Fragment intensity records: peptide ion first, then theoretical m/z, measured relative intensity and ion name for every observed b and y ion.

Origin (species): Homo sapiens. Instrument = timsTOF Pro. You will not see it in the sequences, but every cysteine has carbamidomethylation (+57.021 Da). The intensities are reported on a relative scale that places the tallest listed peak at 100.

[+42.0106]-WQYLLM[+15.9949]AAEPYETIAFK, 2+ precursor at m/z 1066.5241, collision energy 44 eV
(294.181;68) y2
(357.156;100) b2
(365.218;56) y3
(520.219;72) b3
(579.350;43) y5
(633.303;60) b4
(746.387;49) b5
(893.423;30) b6
(964.460;26) b7
(968.509;46) y8
(1035.497;70) b8
(1097.551;15) y9
(1164.539;49) b9
(1168.589;36) y10
(1239.626;25) y11
(1386.661;69) y12

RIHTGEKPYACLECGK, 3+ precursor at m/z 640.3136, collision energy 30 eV
(204.134;46) y2
(347.685;51) b6++
(364.165;21) y3
(383.665;19) y6++
(407.251;22) b3
(411.733;78) b7++
(460.259;47) b8++
(493.208;20) y4
(500.715;51) y8++
(508.299;35) b4
(541.791;15) b9++
(549.241;100) y9++
(565.320;49) b5
(577.309;36) b10++
(606.292;7) y5
(613.289;51) y10++
(657.325;69) b11++
(694.363;60) b6
(713.867;33) b12++
(766.322;54) y6
(822.458;29) b7
(837.359;65) y7
(858.403;41) b14++
(1000.423;49) y8
(1097.475;29) y9

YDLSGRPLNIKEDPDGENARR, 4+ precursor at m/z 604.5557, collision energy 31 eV
(279.098;48) b2
(351.686;83) y6++
(392.182;23) b3
(457.726;100) y8++
(479.214;69) b4
(508.762;44) b9++
(515.239;46) y9++
(579.760;58) y10++
(629.351;40) b11++
(643.808;58) y11++
(692.336;36) b6
(693.872;72) b12++
(702.364;50) y6
(751.386;56) b13++
(757.371;39) y13++
(799.912;39) b14++
(817.391;27) y7
(857.426;39) b15++
(862.440;32) y15++
(1016.516;23) b9
(1029.471;45) y9
(1129.600;36) b10

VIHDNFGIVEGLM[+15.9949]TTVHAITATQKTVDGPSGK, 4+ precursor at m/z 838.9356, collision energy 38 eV
(350.219;85) b3
(392.193;60) b7++
(444.743;59) y9++
(445.241;100) y5
(448.735;43) b8++
(465.246;64) b4
(498.269;63) b9++
(508.772;61) y10++
(560.267;20) y6
(562.790;32) b10++
(579.289;40) b5
(591.301;39) b11++
(645.338;66) y13++
(659.336;65) y7
(701.880;49) y14++
(721.361;30) b13++
(726.357;49) b6
(737.399;45) y15++
(760.384;59) y8
(783.378;69) b7
(805.928;23) y16++
(822.409;29) b15++
(855.463;82) y17++
(888.479;68) y9
(896.462;67) b8
(956.510;46) y19++
(995.531;34) b9
(1016.537;53) y10
(1030.028;37) y20++
(1032.533;52) b19++
(1086.570;20) y21++
(1115.081;52) y22++
(1118.575;46) b21++
(1124.573;44) b10
(1179.602;40) y23++
(1181.595;30) b11
(1188.622;17) y12
(1229.136;51) y24++
(1233.128;44) b23++
(1289.670;17) y13
(1402.754;8) y14

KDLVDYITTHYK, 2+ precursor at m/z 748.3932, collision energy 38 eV
(244.129;68) b2
(310.176;51) y2
(357.213;100) b3
(447.235;62) y3
(456.282;13) b4
(548.283;68) y4
(571.309;42) b5
(649.330;43) y5
(734.372;23) b6
(762.414;50) y6
(847.456;53) b7
(925.478;45) y7
(948.504;44) b8
(1040.505;47) y8
(1049.551;44) b9
(1139.573;10) y9
(1186.610;22) b10
(1252.657;12) y10
(1367.684;46) y11

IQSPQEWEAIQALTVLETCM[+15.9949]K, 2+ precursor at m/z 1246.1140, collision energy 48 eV
(294.148;28) y2
(454.179;42) y3
(554.293;55) b5
(555.227;63) y4
(683.336;87) b6
(684.269;62) y5
(797.353;100) y6
(869.415;75) b7
(896.422;40) y7
(997.469;60) y8
(998.458;11) b8
(1069.495;11) b9
(1110.553;59) y9
(1181.590;40) y10
(1182.579;56) b10
(1309.649;79) y11
(1622.813;27) y14

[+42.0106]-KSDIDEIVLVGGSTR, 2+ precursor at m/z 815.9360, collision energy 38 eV
(258.145;28) b2
(373.172;86) b3
(420.220;28) y4
(477.242;90) y5
(486.256;59) b4
(576.310;47) y6
(601.283;64) b5
(689.394;80) y7
(730.325;36) b6
(788.462;100) y8
(843.409;57) b7
(901.547;44) y9
(942.478;14) b8
(1030.589;34) y10
(1055.562;26) b9
(1145.616;43) y11
(1154.630;36) b10
(1211.652;15) b11
(1355.705;22) b13
(1373.727;32) y13
(1460.759;16) y14